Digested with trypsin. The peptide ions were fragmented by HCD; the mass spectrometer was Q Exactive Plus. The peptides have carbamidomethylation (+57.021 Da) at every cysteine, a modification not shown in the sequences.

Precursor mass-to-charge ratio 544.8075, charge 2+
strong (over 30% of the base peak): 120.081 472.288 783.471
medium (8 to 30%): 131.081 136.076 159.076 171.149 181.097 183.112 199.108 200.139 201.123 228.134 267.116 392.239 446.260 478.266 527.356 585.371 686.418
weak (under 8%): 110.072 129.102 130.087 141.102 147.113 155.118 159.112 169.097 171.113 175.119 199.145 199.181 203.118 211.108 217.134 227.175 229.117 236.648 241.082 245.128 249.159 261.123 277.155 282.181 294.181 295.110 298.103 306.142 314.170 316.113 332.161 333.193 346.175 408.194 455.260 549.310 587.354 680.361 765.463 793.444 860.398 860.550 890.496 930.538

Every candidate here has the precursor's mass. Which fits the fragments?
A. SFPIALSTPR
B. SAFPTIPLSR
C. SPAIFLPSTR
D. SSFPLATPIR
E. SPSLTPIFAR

Select B (SAFPTIPLSR).

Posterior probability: 0.99
Peak assignments: F immonium = 120.081, a2 = 131.081, b2 = 159.076, int PT-CO = 171.113, y1 = 175.119, int PT-H2O = 181.097, int LS-H2O = 183.112, int PT = 199.108, int LS = 201.123, int FP-CO = 217.134, int FP = 245.128, b3 = 306.142, int FPT = 346.175, y7++ = 392.239, y4-NH3 = 455.260, y4 = 472.288, y5 = 585.371, y6 = 686.418, y7-H2O = 765.463, y7 = 783.471, y8 = 930.538